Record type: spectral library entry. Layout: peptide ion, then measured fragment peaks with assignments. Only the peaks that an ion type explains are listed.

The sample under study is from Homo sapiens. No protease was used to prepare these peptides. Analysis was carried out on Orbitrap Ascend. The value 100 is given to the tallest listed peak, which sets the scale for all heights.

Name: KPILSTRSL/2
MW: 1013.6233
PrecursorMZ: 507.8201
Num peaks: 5
219.135 6 y2
321.229 4 b3-18
676.399 36 y6
789.483 27 y7
886.537 100 y8
Match probability: 0.99

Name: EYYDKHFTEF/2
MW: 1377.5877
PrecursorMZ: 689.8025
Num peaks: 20
120.081 40 immonium F
136.076 57 immonium Y
166.087 18 y1
203.103 9 int(TE-28)
231.099 26 int(TE)
265.118 88 a2
277.118 38 y2-18
285.135 9 int(HF)
293.114 12 b2
607.262 15 b9(2+)
625.278 13 y9(2+)
808.399 21 y6
818.346 26 b6-18
923.432 13 y7
965.421 10 b7-18
1066.468 11 b8-18
1084.479 13 b8
1086.491 95 y8
1195.517 74 b9-18
1378.597 100 prec
Match probability: 0.99

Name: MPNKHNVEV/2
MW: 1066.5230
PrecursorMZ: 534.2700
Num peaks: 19
201.106 3 a2
212.103 2 int(PN)
229.119 26 y2-18
453.224 3 b4-18
460.240 3 y4
471.239 3 b4
525.758 4 prec-17(2+)
590.289 5 b5-18
597.300 4 y5
690.371 19 int(PNKHNV)
722.347 13 b6
793.415 16 a7
821.411 37 b7
839.439 12 y7
919.470 2 y8-17
922.458 8 a8
936.491 78 y8
950.451 50 b8
1067.527 100 prec
Match probability: 0.99